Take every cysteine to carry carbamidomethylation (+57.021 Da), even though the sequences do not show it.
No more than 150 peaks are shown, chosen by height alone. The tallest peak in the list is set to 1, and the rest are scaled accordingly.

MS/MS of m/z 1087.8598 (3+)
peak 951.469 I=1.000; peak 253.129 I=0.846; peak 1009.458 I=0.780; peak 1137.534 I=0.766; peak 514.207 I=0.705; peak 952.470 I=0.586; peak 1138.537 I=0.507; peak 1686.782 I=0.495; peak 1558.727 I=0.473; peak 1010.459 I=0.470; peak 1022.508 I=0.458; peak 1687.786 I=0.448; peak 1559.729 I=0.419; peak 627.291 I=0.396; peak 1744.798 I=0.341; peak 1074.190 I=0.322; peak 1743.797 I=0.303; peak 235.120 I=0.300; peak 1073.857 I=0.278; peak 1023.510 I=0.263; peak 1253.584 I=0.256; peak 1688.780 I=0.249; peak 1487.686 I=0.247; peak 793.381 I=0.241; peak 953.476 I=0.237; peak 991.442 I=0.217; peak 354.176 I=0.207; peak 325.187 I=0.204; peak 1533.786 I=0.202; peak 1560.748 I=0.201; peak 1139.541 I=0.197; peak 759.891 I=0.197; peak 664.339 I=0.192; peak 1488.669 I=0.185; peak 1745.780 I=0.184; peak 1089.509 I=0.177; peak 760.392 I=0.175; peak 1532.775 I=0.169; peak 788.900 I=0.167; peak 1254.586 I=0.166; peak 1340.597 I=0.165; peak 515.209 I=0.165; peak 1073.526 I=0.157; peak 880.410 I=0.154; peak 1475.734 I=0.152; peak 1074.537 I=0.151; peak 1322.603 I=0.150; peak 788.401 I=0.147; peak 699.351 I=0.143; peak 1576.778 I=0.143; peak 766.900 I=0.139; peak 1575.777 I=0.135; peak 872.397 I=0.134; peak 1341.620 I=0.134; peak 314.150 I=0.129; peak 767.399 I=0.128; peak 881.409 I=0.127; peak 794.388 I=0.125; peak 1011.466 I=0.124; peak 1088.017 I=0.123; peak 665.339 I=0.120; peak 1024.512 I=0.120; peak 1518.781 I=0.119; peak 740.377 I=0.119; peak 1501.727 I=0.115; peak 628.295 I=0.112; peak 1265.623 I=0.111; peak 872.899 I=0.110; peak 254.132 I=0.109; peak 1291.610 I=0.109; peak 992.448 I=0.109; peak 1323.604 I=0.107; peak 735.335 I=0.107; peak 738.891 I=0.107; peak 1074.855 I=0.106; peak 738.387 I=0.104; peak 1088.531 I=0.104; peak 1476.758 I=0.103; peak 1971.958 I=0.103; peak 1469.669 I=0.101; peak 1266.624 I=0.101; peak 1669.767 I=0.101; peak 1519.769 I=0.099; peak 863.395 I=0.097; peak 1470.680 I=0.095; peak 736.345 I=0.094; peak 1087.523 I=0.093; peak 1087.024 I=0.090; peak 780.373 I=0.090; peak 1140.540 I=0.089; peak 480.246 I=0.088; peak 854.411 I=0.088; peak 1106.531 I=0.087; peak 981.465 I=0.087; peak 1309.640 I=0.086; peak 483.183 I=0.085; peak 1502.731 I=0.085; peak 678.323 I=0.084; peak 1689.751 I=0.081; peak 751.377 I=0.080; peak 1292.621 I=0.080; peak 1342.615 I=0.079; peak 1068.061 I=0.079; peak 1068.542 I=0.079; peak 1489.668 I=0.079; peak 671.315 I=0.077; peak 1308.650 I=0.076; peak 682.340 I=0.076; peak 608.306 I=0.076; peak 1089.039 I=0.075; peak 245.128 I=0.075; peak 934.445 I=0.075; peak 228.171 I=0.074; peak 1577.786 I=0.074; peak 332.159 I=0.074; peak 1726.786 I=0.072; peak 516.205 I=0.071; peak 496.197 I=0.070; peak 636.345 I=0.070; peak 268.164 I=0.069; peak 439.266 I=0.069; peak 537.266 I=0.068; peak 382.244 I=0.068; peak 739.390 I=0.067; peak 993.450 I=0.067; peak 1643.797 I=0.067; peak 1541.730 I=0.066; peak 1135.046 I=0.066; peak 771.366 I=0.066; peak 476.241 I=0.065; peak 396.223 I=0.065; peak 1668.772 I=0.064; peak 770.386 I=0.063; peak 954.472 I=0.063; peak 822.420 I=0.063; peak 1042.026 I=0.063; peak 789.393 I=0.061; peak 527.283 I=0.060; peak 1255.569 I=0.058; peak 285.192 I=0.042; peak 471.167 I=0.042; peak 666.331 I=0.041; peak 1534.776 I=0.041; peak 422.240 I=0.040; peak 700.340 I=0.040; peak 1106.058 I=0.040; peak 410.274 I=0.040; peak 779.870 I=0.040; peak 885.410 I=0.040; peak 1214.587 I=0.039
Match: GAALDVHESEPFSFAQGPLK[Carbamyl]DAPNLICTPH
Conf.: 0.99
Other candidates: none
Modifications: carbamylation on K20
Molecular formula: C144H217N39O46S
Calculated mass: 3260.5561 Da
Mass error: +0.5 ppm
Source protein: C-terminal-binding protein 2 (CTBP2, P56545)
Location: 292-321
Protein's organism: Homo sapiens
Precursor neutral mass: 3260.558 Da
Residues the ladder does not order: G1-V6, P18-L19, P29-H30
Peaks accounted for: 253.129 is y2; 354.176 is y3; 514.207 is y4; 627.291 is y5; 314.150 is y5^2; 740.377 is y6; 854.411 is y7; 951.469 is y8; 476.241 is y8^2; 1022.508 is y9; 1137.534 is y10; 1308.650 is y11; 1518.781 is y13; 759.891 is y13^2; 1575.777 is y14; 788.401 is y14^2; 527.283 is b6; 664.339 is b7; 793.381 is b8; 880.410 is b9; 1009.458 is b10; 1106.531 is b11; 1253.584 is b12; 1340.597 is b13; 1487.686 is b14; 1558.727 is b15; 779.870 is b15^2; 1686.782 is b16; 1743.797 is b17; 872.397 is b17^2; 235.120 is y2-18; 496.197 is y4-18; 934.445 is y8-17; 1291.610 is y11-17; 1501.727 is y13-17; 751.377 is y13-17^2; 991.442 is b10-18; 1322.603 is b13-18; 1469.669 is b14-18; 735.335 is b14-18^2; 1668.772 is b16-18; 1669.767 is b16-17; 1726.786 is b17-17; 863.395 is b17-18^2; 1309.640 is b25-17^2; 636.345 is a7; 981.465 is a10; 245.128 is internal PF; 268.164 is internal GPL; 285.192 is internal LK[Carbamyl]; 325.187 is internal PNL; 332.159 is internal PFS; 382.244 is internal PLK[Carbamyl]; 396.223 is internal QGPL; 439.266 is internal GPLK[Carbamyl]; 483.183 is internal HESE; 678.323 is internal PFSFAQ; 699.351 is internal PNLICT; 254.132 is y2 M+1; 515.209 is y4 M+1; 628.295 is y5 M+1; 665.339 is b7 M+1; 760.392 is y13^2 M+1; 788.900 is y14^2 M+1; 794.388 is b8 M+1; 872.899 is b17^2 M+1; 881.409 is b9 M+1; 952.470 is y8 M+1; 953.476 is y8 M+2; 954.472 is y8 M+3; 992.448 is b10-18 M+1; 993.450 is b10-18 M+2; 1010.459 is b10 M+1; 1011.466 is b10 M+2; 1023.510 is y9 M+1; 1024.512 is y9 M+2; 1138.537 is y10 M+1; 1139.541 is y10 M+2; 1140.540 is y10 M+3; 1254.586 is b12 M+1; 1292.621 is y11-17 M+1; 1323.604 is b13-18 M+1; 1470.680 is b14-18 M+1; 1502.731 is y13-17 M+1; 1559.729 is b15 M+1; 1576.778 is y14 M+1; 1577.786 is y14 M+2; 1687.786 is b16 M+1; 1688.780 is b16 M+2; 1744.798 is b17 M+1

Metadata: The sample is from Homo sapiens. Recorded for this sample: strain: LoVo. Peptides were fragmented with HCD.